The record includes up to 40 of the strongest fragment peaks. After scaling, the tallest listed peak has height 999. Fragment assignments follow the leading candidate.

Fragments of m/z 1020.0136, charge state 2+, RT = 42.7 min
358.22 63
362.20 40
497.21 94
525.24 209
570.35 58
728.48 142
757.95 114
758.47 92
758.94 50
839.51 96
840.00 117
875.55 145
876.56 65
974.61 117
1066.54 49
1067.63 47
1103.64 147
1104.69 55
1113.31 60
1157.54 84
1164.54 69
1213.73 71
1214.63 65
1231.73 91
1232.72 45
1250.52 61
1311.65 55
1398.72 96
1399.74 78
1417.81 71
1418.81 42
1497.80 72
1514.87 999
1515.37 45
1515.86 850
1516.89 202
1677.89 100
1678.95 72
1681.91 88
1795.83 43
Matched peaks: 358.22 [y3], 570.35 [y5], 728.48 [y7], 875.55 [y8], 974.61 [y9], 1103.64 [y10], 1231.73 [y11], 1417.81 [y12], 1514.87 [y13], 757.95 [y13^2+], 1677.89 [y14], 839.51 [y14^2+], 362.20 [b3], 525.24 [b4], 1164.54 [b9], 1311.65 [b10], 1681.91 [b14], 1795.83 [b15], 1213.73 [y11-18], 1497.80 [y13-17], 497.21 [a4], 876.56 [y8 M+1], 1104.69 [y10 M+1], 1232.72 [y11 M+1], 1418.81 [y12 M+1], 1678.95 [y14 M+1]
Call: TPYYPWQEVFGTLVNPK
Conf.: 0.99
PTMs: none; Molecular formula: C99H139N21O26; Mass error: -3.6 ppm; Intensity explained: 62%; Cleavages seen: 11 of 16; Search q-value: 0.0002; Protein's organism: Bifidobacterium longum; Neutral mass: 2038.013 Da; Order not shown by the fragments: T1-Y3, G11-T12, L13-V14, P16-K17

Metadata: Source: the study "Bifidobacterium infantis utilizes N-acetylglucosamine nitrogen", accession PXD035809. The study covers Bifidobacterium longum subsp. infantis and Bifidobacterium longum subsp. infantis ATCC 15697 = JCM 1222 = DSM 20088. Recorded for this sample: strain: ATCC 15697 (UMA 272); material: cells; medium: modified MRS with L-cysteine 0.03% only; time: mid-exponential phase. Digestion: trypsin. The spectra were recorded on Orbitrap Fusion. Fragment masses are of low resolution, good to about 0.5 m/z.